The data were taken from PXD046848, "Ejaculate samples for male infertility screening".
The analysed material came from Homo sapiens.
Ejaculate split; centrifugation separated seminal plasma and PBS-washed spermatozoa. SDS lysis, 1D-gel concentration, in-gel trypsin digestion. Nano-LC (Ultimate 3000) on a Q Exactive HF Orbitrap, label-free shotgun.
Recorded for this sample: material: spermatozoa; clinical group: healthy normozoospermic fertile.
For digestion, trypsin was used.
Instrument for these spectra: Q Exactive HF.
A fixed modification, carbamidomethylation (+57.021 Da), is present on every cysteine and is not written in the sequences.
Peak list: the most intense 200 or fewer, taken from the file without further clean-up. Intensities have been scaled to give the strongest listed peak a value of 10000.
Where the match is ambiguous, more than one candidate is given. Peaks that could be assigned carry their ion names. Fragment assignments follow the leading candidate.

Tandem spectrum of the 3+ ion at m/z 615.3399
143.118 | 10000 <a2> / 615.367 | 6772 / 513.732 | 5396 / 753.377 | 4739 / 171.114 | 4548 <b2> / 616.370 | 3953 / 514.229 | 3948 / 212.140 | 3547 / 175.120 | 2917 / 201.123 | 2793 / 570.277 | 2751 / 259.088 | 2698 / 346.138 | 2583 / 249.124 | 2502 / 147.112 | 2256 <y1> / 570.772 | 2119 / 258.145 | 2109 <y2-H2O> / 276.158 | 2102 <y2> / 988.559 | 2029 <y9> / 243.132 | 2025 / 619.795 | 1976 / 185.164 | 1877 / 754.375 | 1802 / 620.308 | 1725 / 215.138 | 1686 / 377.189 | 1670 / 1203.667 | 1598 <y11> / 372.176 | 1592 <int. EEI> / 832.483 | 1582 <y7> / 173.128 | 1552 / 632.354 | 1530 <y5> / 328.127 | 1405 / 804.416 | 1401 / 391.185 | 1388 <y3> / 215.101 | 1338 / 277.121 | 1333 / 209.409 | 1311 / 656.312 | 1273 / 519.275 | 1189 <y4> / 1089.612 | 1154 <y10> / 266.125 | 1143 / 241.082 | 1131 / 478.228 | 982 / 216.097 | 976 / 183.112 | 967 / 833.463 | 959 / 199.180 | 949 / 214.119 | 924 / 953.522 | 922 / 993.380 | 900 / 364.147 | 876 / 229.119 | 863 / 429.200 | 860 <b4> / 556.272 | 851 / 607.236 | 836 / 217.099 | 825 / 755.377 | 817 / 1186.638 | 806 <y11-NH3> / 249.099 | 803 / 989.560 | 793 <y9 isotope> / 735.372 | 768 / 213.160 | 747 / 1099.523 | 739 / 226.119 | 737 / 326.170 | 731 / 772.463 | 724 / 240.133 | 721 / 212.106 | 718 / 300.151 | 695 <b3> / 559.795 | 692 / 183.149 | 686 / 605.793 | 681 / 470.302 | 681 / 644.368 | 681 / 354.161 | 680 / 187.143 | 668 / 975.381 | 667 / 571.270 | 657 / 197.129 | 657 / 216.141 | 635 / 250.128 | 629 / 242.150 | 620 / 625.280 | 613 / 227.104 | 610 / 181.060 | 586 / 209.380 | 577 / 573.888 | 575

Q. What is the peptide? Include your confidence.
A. AVEEIVNTGVTVIKDEK, secure, 99%

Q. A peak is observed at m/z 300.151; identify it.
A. m/z 300.151 is labelled b3, which refers to the first 3 residues (AVE), charge 1+.

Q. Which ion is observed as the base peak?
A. The peak at m/z 143.118 is assigned to a2, which represents the first 2 residues (AV), charge 1+, minus CO.

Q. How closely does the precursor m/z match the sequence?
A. The error is +2.2 ppm relative to the theoretical m/z of 615.3386.